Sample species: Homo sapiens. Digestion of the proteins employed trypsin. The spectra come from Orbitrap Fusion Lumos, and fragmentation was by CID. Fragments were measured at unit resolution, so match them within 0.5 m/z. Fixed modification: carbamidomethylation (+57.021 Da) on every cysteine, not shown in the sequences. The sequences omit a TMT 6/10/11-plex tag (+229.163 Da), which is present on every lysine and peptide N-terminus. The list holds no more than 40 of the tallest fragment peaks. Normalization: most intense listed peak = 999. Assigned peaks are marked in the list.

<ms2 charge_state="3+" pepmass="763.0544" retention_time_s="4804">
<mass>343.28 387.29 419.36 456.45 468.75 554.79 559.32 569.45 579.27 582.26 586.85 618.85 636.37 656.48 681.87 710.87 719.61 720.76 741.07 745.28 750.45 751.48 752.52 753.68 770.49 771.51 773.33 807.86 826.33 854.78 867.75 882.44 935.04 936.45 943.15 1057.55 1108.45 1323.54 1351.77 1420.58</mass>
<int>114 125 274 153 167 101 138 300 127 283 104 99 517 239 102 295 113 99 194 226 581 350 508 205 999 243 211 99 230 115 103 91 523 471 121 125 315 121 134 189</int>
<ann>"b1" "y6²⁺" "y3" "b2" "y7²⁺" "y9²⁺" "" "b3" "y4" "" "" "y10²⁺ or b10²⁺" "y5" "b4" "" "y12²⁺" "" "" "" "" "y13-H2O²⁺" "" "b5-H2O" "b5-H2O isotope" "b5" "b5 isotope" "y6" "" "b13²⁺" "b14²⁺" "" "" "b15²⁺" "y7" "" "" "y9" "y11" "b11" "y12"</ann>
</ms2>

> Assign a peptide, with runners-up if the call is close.
IILSNPPSQGDYHGCPFR [99%]

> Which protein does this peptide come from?
DNA primase large subunit (PRIM2, P49643), residues 370 to 387.

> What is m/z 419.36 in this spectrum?
That's y3 at m/z 419.36, in other words the last 3 residues (PFR), charge 1+.

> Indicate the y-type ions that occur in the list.
y3, y4, y5, y6, y7, y9, y11 and y12.